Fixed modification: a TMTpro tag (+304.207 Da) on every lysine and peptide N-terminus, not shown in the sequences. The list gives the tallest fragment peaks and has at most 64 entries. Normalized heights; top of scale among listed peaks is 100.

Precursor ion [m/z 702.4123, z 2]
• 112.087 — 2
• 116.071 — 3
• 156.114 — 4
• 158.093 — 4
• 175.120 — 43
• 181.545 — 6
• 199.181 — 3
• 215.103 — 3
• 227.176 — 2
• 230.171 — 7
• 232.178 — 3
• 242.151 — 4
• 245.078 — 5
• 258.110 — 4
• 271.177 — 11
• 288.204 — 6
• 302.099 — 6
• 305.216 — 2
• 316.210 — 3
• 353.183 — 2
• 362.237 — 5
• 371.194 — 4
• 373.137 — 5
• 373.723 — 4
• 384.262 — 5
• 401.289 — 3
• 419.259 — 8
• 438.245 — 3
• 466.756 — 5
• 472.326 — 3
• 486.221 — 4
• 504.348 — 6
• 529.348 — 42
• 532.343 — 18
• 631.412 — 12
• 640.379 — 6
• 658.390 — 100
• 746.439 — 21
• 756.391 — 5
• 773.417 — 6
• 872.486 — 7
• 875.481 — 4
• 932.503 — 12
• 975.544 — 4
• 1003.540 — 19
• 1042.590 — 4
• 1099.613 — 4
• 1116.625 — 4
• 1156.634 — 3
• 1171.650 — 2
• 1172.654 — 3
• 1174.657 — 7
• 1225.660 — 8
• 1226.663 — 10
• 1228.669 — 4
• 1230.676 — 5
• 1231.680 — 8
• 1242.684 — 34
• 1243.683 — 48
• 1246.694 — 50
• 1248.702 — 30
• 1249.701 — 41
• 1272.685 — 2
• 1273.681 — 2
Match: GGIVDEGALLR
Conf.: confident, 99%
Next best: none in contention
PTMs: only the fixed ones; Chemical formula: C55[13C]7H107N15[15N]2O19; Matched intensity: 57%; Backbone bonds with an ion: 10 of 10; Protein: D-3-phosphoglycerate dehydrogenase (Phgdh, Q61753); Observed mass: 1402.810 Da; Residues the ladder does not order: none
Matched peaks: {"658.39": "y6", "175.12": "y1", "529.35": "y5", "746.44": "b5", "1003.54": "b8", "532.34": "b3", "631.41": "b4", "932.50": "b7", "271.18": "y2-17", "419.26": "b2", "872.49": "y8", "773.42": "y7", "288.20": "y2", "640.38": "y6-18", "504.35": "a3", "302.10": "int DEG", "245.08": "int DE", "362.24": "b1", "756.39": "y7-17", "373.14": "int DEGA", "384.26": "y3-17", "875.48": "b6", "1042.59": "y10", "158.09": "y1-17", "975.54": "a8", "242.15": "int GAL", "258.11": "int EGA", "1116.63": "b9", "371.19": "int EGAL", "401.29": "y3", "199.18": "int LL-28", "215.10": "int VD", "472.33": "y4", "305.22": "cleaved tag", "227.18": "int LL", "112.09": "imm. R-17"}

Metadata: Derived from Mus musculus. The sample: strain: Ts65Dn x B6C3F1 offspring; material: cerebral cortex synaptic fraction; extract: Triton-insoluble synaptic fraction. The digesting enzyme was trypsin. Instrument: Orbitrap Fusion.